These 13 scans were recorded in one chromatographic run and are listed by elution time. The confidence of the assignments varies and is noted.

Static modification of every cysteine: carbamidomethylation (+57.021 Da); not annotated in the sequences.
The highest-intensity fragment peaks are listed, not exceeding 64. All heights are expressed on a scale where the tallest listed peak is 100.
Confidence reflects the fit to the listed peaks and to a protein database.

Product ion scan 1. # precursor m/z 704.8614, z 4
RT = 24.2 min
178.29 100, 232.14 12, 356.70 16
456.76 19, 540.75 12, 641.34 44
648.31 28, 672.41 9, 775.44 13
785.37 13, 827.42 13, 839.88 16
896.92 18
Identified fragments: y_2 +GR (232.14) | y_6 (648.31) | y_7 +H (785.37) | y_10^2+ +SHA (540.75) | y_16^2+ (839.88) | b_8 (775.44) | b_9^2+ +H (456.76)
Putative IDs:
1) LSHGALPVHLIEATAPESHAHPGFDGR (high, 90%)
Bonds covered: 7 of 26 | Protein match: 2-octaprenyl-6-methoxyphenol hydroxylase (ubiH, P25534)

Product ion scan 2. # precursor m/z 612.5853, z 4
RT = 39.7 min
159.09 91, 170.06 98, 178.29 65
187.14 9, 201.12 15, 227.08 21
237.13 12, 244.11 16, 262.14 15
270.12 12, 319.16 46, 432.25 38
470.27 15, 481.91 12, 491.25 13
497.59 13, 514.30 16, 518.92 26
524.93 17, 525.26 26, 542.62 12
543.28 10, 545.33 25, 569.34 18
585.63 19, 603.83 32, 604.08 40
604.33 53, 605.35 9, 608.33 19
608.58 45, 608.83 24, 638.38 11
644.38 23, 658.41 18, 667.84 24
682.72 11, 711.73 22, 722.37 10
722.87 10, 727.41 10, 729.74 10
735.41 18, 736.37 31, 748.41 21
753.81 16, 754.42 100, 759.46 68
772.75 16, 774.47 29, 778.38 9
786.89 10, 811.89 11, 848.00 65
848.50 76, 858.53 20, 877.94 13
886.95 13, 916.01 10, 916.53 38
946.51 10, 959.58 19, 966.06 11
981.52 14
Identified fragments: y_2 +DK (262.14) | y_3 +G (319.16) | y_4 +L (432.25) | y_5 +L (545.33) | y_6 +L (658.41) | y_7 +T (759.46) | y_8 +V (858.53) | y_9 +T (959.58) | y_14^2+ (774.47) | y_15^2+ +F (848.00) | y_16^2+ +H (916.53) | y_17^2+ +V (966.06) | y_17^3+ (644.38) | y_18^3+ +D (682.72) | y_19^3+ +S (711.73) | y_20^3+ +A (735.41) | y_21^3+ +G (754.42) | b_2 +WG (244.11) | y_12-17^2+ (638.38) | b_12-17^2+ (667.84) | b_13-17^2+ (736.37) | b_14-17^2+ (786.89) | b_16-17^2+ (886.95) | prec-17^4+ (608.33) | internal-TV (201.12) | internal-VH (237.13) | immonium W (159.09) | prec-17^4+ M+1 (608.58) | prec-17^4+ M+2 (608.83) | y_15^2+ M+1 (848.50)
Putative IDs:
1) WGASDVHFVRPVHTVTLLLGDK (very high, 99%)
Bonds covered: 16 of 21 | Protein match: Glycine--tRNA ligase beta subunit (glyS, P67031)

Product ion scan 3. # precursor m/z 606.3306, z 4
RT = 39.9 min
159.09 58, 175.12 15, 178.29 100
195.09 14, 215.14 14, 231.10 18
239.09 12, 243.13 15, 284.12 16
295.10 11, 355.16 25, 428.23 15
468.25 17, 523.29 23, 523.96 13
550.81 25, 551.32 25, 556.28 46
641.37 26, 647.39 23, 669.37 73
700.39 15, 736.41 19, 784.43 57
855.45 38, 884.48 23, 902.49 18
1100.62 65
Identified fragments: y_10 (1100.62) | y_10^2+ (550.81) | y_13^2+ +DAL (700.39) | y_15^2+ +PA (784.43) | y_15^3+ (523.29) | b_5 (556.28) | b_6 +I (669.37) | b_7 +W (855.45) | b_7^2+ (428.23) | b_8-17^2+ (468.25) | a_6 (641.37) | internal-PAD (284.12) | internal-PADA (355.16) | immonium W (159.09) | y_10^2+ M+1 (551.32)
Putative IDs:
1) RAEQAIWPADALPGIRPQFASK (low, 60%)
2) none of these (low, 40%)

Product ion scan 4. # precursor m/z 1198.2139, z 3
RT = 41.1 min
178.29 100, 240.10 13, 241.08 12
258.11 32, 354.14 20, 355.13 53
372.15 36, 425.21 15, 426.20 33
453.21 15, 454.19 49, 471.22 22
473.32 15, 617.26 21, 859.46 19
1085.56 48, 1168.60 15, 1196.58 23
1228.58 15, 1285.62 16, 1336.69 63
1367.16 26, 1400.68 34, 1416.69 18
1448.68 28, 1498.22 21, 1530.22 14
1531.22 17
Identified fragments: y_4 (473.32) | y_8 (859.46) | y_10 +PE (1085.56) | y_13 +PAM[Oxidation] (1400.68) | b_2 +QE (258.11) | b_3 +N (372.15) | b_4 +V (471.22) | y_11-64 (1168.60) | y_12-18 (1285.62) | y_13-64 (1336.69) | b_2-18 (240.10) | b_2-17 (241.08) | b_3-18 (354.14) | b_3-17 (355.13) | b_4-18 (453.21) | b_4-17 (454.19) | b_5-17 (617.26)
Putative IDs:
1) QENVYYYITTLNENYHM[Oxidation]PAM[Oxidation]PEGAEEGIRK (low, 60%)
2) none of these (low, 40%)

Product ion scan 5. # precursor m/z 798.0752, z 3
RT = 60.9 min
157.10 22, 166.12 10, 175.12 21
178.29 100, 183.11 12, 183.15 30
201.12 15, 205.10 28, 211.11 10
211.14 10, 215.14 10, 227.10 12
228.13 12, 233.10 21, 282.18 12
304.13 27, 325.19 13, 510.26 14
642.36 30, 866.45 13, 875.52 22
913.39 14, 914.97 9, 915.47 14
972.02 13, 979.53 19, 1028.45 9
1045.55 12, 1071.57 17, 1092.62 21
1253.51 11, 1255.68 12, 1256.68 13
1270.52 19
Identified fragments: y_1 +R (175.12) | y_6 (642.36) | y_8 +SH (866.45) | y_9 +L (979.53) | y_10 +L (1092.62) | y_11 +Y (1255.68) | y_16^2+ (914.97) | b_2 +TM (233.10) | b_3 +A (304.13) | y_19-18^2+ (1071.57) | a_2 (205.10) | internal-PAI (282.18) | y_16^2+ M+1 (915.47) | y_11 M+1 (1256.68)
Putative IDs:
1) TMAFLTSTFHYLLSHPAIADR (high, 90%)
Bonds covered: 9 of 20 | Protein match: ATP-dependent RNA helicase RhlB (rhlB, P0A8J8)

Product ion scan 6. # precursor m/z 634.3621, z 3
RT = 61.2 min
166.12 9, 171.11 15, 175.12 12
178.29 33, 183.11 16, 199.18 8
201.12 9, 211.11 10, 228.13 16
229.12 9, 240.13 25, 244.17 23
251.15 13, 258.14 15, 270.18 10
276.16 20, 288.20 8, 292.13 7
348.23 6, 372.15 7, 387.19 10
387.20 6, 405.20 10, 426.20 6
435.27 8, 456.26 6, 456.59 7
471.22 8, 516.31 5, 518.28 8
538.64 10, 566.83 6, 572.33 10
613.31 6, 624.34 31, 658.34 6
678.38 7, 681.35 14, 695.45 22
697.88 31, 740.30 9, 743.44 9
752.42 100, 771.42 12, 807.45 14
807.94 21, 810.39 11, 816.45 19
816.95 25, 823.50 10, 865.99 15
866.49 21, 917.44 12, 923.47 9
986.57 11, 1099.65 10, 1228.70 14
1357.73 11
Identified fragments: y_2 +EK (276.16) | y_3 +E (405.20) | y_4 +L (518.28) | y_5 +Y (681.35) | y_6 +E (810.39) | y_7 +L (923.47) | y_12^2+ (752.42) | y_13^2+ +Q (816.45) | y_14^2+ +V (865.99) | b_2 +GL (171.11) | b_3 +V (270.18) | y_2-18 (258.14) | y_3-18 (387.19) | y_13-18^2+ (807.45) | y_13-17^2+ (807.94) | y_13^2+ M+1 (816.95) | y_14^2+ M+1 (866.49)
Putative IDs:
1) GLVQPTRLLLEYLEEK (very high, 99%)
Bonds covered: 9 of 15 | Protein match: Glutathione S-transferase class-mu 26 kDa isozyme (P08515)

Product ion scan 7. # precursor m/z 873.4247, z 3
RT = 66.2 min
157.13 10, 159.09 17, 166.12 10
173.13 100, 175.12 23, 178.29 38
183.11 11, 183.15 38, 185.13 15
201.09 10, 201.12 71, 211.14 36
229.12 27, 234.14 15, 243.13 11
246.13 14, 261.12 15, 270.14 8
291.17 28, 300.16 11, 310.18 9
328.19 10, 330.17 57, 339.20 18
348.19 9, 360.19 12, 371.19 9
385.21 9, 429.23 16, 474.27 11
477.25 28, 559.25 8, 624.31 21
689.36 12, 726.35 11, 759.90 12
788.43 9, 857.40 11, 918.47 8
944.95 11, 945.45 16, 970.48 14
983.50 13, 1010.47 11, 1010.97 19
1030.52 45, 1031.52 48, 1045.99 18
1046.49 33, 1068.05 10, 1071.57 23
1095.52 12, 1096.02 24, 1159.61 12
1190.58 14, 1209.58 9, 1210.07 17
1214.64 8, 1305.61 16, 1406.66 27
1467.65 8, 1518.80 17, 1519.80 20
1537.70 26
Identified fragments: y_2 +SK (234.14) | y_3 +G (291.17) | y_4 +W (477.25) | y_5 +F (624.31) | y_8 +PYV (983.50) | y_16^2+ (944.95) | y_17^2+ +M (1010.47) | y_18^2+ +A (1045.99) | y_19^2+ +V (1095.52) | y_21^2+ +EV (1209.58) | b_2 +TV (201.12) | b_3 +E (330.17) | b_4 +V (429.23) | b_2-18 (183.11) | a_2 (173.13) | internal-VEV-18 (310.18) | internal-VEV (328.19) | internal-PYV (360.19) | immonium W (159.09) | y_16^2+ M+1 (945.45) | y_17^2+ M+1 (1010.97) | y_18^2+ M+1 (1046.49) | y_19^2+ M+1 (1096.02) | y_21^2+ M+1 (1210.07)
Putative IDs:
1) TVEVVAMAEEEGSRFPYVFWGSK (very high, 99%)
Bonds covered: 11 of 22 | Protein match: Allantoate amidohydrolase (allC, P77425)

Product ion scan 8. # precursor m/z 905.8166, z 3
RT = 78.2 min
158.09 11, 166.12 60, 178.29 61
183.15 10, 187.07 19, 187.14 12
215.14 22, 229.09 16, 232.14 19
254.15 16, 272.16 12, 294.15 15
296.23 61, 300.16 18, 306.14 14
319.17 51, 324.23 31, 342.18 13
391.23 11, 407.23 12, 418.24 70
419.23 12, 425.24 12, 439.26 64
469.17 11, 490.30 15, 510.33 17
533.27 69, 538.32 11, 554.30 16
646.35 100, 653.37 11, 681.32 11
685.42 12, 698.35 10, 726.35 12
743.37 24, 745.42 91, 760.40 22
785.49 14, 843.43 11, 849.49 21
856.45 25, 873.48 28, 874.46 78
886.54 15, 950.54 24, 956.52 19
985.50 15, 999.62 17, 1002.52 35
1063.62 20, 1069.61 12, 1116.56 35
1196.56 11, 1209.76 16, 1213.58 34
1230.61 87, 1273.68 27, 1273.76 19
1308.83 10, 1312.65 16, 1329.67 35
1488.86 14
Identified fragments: y_2 +GR (232.14) | y_3 +S (319.17) | y_4 +V (418.24) | y_5 +D (533.27) | y_7 +VL (745.42) | y_8 +E (874.46) | y_9 +Q (1002.52) | y_10 +N (1116.56) | y_11 +N (1230.61) | y_12 +V (1329.67) | b_2 +LT (215.14) | b_3 +G (272.16) | b_4 +F (419.23) | b_6 +LN (646.35) | b_7 +N (760.40) | b_8 +I (873.48) | b_12 (1273.68) | y_1-17 (158.09) | y_9-17 (985.50) | y_11-17 (1213.58) | y_12-17 (1312.65) | b_3-18 (254.15) | b_7-17 (743.37) | b_8-17 (856.45) | b_9-18 (956.52) | b_10-18 (1069.61) | a_2 (187.14) | a_4 (391.23) | internal-GE (187.07) | internal-NN (229.09) | internal-LGE (300.16) | internal-TGF (306.14) | internal-LNN (342.18)
Putative IDs:
1) LTGFLNNITLGELVNNQEVLDVSGR (very high, 99%)
Bonds covered: 17 of 24 | Protein match: HTH-type transcriptional regulator IscR (iscR, P0AGL0)

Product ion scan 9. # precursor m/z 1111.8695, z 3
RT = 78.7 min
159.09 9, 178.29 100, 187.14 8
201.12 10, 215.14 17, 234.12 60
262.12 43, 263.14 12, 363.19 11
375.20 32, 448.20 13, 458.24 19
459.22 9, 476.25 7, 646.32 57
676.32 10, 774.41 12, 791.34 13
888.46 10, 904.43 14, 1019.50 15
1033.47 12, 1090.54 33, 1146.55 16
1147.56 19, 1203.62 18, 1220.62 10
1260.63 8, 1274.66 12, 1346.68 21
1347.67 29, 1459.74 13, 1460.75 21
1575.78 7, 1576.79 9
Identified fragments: y_3 +SEK (363.19) | y_5 +PW (646.32) | y_6 +K (774.41) | y_7 +N (888.46) | y_8 +M (1019.50) | y_9 +A (1090.54) | y_10 +I (1203.62) | y_11 +A (1274.66) | y_13 +NA (1459.74) | b_2 +NF (262.12) | b_3 +I (375.20) | b_4 +T (476.25) | b_4-18 (458.24) | b_4-17 (459.22) | a_2 (234.12) | internal-IT-28 (187.14) | internal-IT (215.14) | immonium W (159.09) | y_13 M+1 (1460.75)
Putative IDs:
1) NFITLFTGNETSDTWFNAAIAMNKPWSEK (high, 90%)
Bonds covered: 12 of 28 | Protein match: RNA polymerase sigma factor RpoD (rpoD, P00579)

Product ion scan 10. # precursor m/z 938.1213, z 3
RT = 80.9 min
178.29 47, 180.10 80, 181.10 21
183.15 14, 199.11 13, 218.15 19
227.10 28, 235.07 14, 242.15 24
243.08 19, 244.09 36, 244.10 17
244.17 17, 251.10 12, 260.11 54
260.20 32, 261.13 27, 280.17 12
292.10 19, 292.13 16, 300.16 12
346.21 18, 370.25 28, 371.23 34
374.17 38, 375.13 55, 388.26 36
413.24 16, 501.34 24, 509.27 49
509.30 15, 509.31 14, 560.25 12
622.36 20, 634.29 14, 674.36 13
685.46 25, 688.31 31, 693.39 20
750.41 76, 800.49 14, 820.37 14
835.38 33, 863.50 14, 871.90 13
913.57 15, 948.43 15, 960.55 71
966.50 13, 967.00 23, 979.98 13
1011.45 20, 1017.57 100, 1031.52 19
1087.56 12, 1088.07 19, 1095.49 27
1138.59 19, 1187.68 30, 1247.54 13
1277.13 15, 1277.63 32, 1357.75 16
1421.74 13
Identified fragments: y_2 +LK (260.20) | y_3 +Q (388.26) | y_4 +I (501.34) | y_6 +AL (685.46) | y_7 +D (800.49) | y_8 +L (913.57) | y_17^2+ (966.50) | y_19^2+ +LE (1087.56) | y_22^2+ +DYT (1277.13) | b_2 +MQ (260.11) | b_3 +D (375.13) | y_3-18 (370.25) | y_3-17 (371.23) | b_2-17 (243.08) | internal-LDA (300.16) | internal-LLDA (413.24) | y_17^2+ M+1 (967.00) | y_19^2+ M+1 (1088.07) | y_22^2+ M+1 (1277.63)
Putative IDs:
1) MQDYTLEADEGRDMMLLDALIQLK (high, 90%)
Bonds covered: 10 of 23 | Protein match: Succinate dehydrogenase iron-sulfur subunit (sdhB, P07014)

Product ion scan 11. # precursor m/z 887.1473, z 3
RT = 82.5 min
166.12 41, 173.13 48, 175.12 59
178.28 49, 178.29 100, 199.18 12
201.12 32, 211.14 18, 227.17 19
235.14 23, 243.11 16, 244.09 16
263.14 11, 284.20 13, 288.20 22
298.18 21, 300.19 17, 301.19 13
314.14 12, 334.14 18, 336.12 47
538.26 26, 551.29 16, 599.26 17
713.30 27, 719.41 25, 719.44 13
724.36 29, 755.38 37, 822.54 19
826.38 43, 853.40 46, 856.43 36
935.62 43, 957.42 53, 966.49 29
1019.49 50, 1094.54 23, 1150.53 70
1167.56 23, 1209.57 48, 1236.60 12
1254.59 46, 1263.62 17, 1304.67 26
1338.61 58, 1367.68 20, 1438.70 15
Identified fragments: y_1 +R (175.12) | y_5 (551.29) | y_7 +GF (755.38) | y_8 +T (856.43) | y_9 +Y (1019.49) | y_10 +M (1150.53) | y_11 +I (1263.62) | b_2 +IL (227.17) | b_3 +G (284.20) | b_8 (822.54) | b_9 +I (935.62) | a_2 (199.18) | internal-PTV (298.18) | internal-FAD (334.14)
Putative IDs:
1) ILGLKPTVIFADQIMYTGFAYAAR (high, 90%)
Bonds covered: 11 of 23 | Protein match: DNA-directed RNA polymerase subunit beta' (rpoC, P0A8T8)

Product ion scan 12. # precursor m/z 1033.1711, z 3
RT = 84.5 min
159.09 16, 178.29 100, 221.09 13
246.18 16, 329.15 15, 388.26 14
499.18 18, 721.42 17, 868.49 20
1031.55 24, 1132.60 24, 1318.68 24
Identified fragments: y_2 +VK (246.18) | y_4 +AA (388.26) | y_7 +GYL (721.42) | y_8 +F (868.49) | y_9 +Y (1031.55) | y_10 +T (1132.60) | y_11 +W (1318.68) | b_2 +YG (221.09) | b_4 +YD (499.18) | internal-AQE (329.15) | immonium W (159.09)
Putative IDs:
1) YGYDISGPATNAQEAIQWTYFGYLAAVK (high, 90%)
Bonds covered: 9 of 27 | Protein match: Formate acetyltransferase 1 (pflB, P09373)

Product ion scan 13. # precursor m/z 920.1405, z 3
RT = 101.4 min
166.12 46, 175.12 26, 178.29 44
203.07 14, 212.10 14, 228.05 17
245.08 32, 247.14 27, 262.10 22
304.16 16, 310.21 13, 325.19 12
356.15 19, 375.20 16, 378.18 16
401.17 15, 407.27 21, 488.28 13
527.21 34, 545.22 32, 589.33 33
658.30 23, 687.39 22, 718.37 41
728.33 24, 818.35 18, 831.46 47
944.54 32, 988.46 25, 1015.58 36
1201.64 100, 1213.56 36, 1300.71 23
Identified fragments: y_1 +R (175.12) | y_2 +E (304.16) | y_3 +A (375.20) | y_4 +L (488.28) | y_5 +T (589.33) | y_6 +E (718.37) | y_7 +L (831.46) | y_8 +L (944.54) | y_9 +A (1015.58) | y_11 +GE (1201.64) | y_12 +V (1300.71) | b_7 (818.35) | b_9 +AV (988.46)
Putative IDs:
1) MSEGWNIAVLGATGAVGEALLETLAER (very high, 99%)
Bonds covered: 13 of 26 | Protein match: USG-1 protein (usg, P08390)

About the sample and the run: Sample from Escherichia coli. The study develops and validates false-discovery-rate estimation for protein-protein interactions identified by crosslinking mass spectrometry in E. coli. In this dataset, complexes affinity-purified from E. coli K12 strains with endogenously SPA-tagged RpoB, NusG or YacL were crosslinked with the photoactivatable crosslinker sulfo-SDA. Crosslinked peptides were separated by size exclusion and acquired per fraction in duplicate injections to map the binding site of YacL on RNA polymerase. Conditions of this sample: run type: fraction series; strain: K12; material: affinity pull-down eluate from cell lysate; genotype: SPA-tagged yacL; treatment: anti-FLAG pull-down, bait YacL; extract: sulfo-SDA crosslinked tryptic peptides, peptide size exclusion fraction; fraction: SEC fraction 07. The proteins were cleaved with trypsin. The instrument was Orbitrap Fusion Lumos.